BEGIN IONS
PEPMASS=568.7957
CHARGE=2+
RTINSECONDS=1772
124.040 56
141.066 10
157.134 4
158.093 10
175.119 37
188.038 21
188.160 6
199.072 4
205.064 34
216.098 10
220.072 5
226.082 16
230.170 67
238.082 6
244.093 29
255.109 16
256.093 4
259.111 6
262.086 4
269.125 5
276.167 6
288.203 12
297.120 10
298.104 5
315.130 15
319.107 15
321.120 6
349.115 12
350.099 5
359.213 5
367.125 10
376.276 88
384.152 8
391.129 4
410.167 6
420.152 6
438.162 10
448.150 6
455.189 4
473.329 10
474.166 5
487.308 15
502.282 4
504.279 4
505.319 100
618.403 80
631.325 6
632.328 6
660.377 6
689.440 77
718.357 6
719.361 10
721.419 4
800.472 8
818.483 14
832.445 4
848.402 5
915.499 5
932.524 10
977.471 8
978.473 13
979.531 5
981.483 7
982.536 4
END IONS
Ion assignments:
* 141.066 = b2-CH4SO
* 205.064 = b2
* 216.098 = int(NE-CO)
* 226.082 = int(NE-H2O)
* 230.170 = intact tag
* 244.093 = int(NE)
* 255.109 = b3-CH4SO
* 262.086 = int(M[Oxidation]N)
* 297.120 = int(NEA-H2O)
* 315.130 = int(NEA)
* 319.107 = b3
* 376.276 = y1
* 384.152 = b4-CH4SO
* 391.129 = int(M[Oxidation]NE)
* 420.152 = a4
* 448.150 = b4
* 455.189 = b5-CH4SO
* 487.308 = y2-H2O
* 505.319 = y2
* 618.403 = y3
* 689.440 = y4
* 800.472 = y5-H2O
* 818.483 = y5
* 915.499 = y6-NH3
* 932.524 = y6
Best hit: GM[Oxidation]NEALEK[TMT6plex]
ID confidence: 99%
Mods: oxidation on M2 and a TMT 6/10/11-plex tag on K8
Protein's organism: Mus musculus
Precursor neutral mass: 1135.577 Da
Order not fixed by the main ion series: G1-M2

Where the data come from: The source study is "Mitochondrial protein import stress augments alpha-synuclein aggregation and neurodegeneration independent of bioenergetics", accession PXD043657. Species sampled: Mus musculus. Recorded for this sample: material: spinal cord, Triton X-100 insoluble fraction; extract: 0.5% Triton X-100 insoluble fraction. The proteins had been digested by trypsin. The measurements were made on Orbitrap Fusion Lumos.